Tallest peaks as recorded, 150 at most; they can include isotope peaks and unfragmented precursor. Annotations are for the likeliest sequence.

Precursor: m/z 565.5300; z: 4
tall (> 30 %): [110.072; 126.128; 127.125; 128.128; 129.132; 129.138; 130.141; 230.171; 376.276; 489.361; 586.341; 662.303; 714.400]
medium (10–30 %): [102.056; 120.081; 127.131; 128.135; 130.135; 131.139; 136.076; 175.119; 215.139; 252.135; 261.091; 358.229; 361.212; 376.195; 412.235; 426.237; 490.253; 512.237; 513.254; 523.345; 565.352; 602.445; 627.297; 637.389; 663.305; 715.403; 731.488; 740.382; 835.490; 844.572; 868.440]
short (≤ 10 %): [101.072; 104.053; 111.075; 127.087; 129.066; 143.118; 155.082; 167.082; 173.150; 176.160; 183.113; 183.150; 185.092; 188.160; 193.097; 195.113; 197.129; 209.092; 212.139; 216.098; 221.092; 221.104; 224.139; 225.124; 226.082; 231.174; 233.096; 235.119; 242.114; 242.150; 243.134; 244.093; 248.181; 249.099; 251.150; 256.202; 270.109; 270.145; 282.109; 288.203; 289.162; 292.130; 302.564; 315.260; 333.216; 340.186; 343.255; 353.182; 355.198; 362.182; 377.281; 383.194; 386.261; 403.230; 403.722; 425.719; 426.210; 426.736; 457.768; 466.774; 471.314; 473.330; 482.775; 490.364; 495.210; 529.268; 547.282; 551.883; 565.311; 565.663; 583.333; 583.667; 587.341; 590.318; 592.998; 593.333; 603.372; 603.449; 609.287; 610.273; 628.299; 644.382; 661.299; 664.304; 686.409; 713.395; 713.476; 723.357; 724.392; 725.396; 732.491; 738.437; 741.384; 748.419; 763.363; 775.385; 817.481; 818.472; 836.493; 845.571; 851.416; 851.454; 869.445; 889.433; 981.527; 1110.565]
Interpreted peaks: {"175.119": "y1+ +R", "289.162": "y2+ +N", "376.195": "y3+ +S", "513.254": "y4+ +H", "627.297": "y5+ +N", "740.382": "y6+ +L", "868.440": "y7+ +Q", "981.527": "y8+ +I", "1110.565": "y9+ +E", "361.212": "b1+ +[TMT6plex]-M", "490.253": "b2+ +E", "547.282": "b3+ +G", "662.303": "b4+ +D", "775.385": "b5+ +L", "889.433": "b6+ +N", "609.287": "y5-H2O+", "610.273": "y5-NH3+", "723.357": "y6-NH3+", "362.182": "y6-NH3++", "851.416": "y7-NH3+", "425.719": "y7-H2O++", "426.210": "y7-NH3++", "529.268": "b3-H2O+", "333.216": "a1+", "101.072": "immonium Q", "102.056": "immonium E", "104.053": "immonium M", "110.072": "immonium H", "230.171": "tag ion", "126.128": "reporter ion", "127.125": "reporter ion", "127.131": "reporter ion", "128.128": "reporter ion", "128.135": "reporter ion", "129.132": "reporter ion", "129.138": "reporter ion", "130.135": "reporter ion", "130.141": "reporter ion", "131.139": "reporter ion", "111.075": "immonium H 13C", "231.174": "tag ion 13C", "628.299": "y5+ 13C", "663.305": "b4+ 13C", "664.304": "b4+ 13C2", "741.384": "y6+ 13C", "869.445": "y7+ 13C"}
Candidates: {"[TMT6plex]-MEGDLNEMEIQLNHSNR": "fairly confident, 90%"}
Precursor error: +12.7 ppm
Intensity explained: 50%
Backbone bonds with an ion: 15 of 16
Measured neutral mass: 2258.091 Da
Probably co-isolated: [TMT6plex]-QLDQHLEILK[TMT6plex] [z=3] - y1+ 376.276, b2+ 471.314, y2+ 489.361, b3+ 586.341, y3+ 602.445, b4+ 714.400, y4+ 731.488, y5+ 844.572, b5+ 851.454

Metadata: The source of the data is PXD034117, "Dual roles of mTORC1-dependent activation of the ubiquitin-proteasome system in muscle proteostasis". Derived from Mus musculus. Sample details: material: skeletal muscle. Peptides were produced with trypsin as the protease. Recorded on Q Exactive HF.